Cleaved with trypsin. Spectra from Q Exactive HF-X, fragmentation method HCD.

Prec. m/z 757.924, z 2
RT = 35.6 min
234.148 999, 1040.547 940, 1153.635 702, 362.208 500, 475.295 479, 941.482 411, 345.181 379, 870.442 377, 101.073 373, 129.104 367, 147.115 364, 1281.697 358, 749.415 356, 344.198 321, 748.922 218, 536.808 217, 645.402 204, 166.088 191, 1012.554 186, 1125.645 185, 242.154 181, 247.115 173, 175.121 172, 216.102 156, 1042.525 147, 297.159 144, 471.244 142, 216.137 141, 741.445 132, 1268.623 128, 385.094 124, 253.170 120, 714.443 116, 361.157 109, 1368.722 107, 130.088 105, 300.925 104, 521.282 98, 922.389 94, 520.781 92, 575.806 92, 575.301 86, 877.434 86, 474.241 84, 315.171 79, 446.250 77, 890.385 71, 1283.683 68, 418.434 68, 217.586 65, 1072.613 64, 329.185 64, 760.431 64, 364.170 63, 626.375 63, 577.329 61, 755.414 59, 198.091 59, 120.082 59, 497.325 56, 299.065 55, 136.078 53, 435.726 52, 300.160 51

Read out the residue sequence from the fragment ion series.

The precursor at m/z 757.924 with charge 2+ has a neutral mass of 1513.833 Da.

y series, read from the C-terminus, starting from water plus a proton (19.018):
y1 147.115: +128.097 = K
y2 234.148: +87.033 = S
y3 362.208: +128.060 = Q
y4 475.295: +113.087 = L/I
y6 645.402: +170.107 = tentatively A + V, or G + L/I, order unknown
y7 760.431: +115.029 = D
Going from the last y ion to the whole peptide (MH+): 754.41 = a gap (residues unknown)

Take a proton (1.007) as the start and read the b series from the N-terminus:
b? 497.325: +496.318 = a gap (residues unknown)
b? 626.375: +129.050 = E
b? 755.414: +129.039 = E
b? 870.442: +115.028 = D
b? 941.482: +71.040 = A
b? 1040.547: +99.065 = V
b? 1153.635: +113.088 = L/I
b? 1281.697: +128.062 = Q
b? 1368.722: +87.025 = S
Going from the last b ion to the whole peptide (MH+ minus water): 128.11 = K

These steps get as far as <496.318>EEDAVLQSK, leaving the gaps open. L is written for L/I.

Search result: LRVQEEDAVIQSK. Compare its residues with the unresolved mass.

LRVQ weighs 496.312, for the gap of 496.318.
Whole peptide: calculated 1513.810 Da, measured 1513.833.

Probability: 0.99
Labelled peaks: 234.148 -> y2 | 1040.547 -> b9 | 1153.635 -> b10 | 362.208 -> y3 | 475.295 -> y4 | 941.482 -> b8 | 345.181 -> y3-NH3 | 870.442 -> b7 | 101.073 -> imm Q | 129.104 -> y1-H2O | 147.115 -> y1 | 1281.697 -> b11 | 749.415 -> precursor-NH3++ | 344.198 -> y3-H2O | 748.922 -> precursor-H2O++ | 645.402 -> y6 | 1012.554 -> a9 | 1125.645 -> a10 | 242.154 -> int. IQ | 216.102 -> int. QS | 471.244 -> b8++ | 216.137 -> y2-H2O | 253.170 -> b2-NH3 | 1368.722 -> b12 | 130.088 -> y1-NH3 | 521.282 -> b9++ iso1 | 520.781 -> b9++ | 329.185 -> int. IQS | 760.431 -> y7 | 626.375 -> b5 | 755.414 -> b6 | 198.091 -> int. QS-H2O | 497.325 -> b4 | 435.726 -> b7++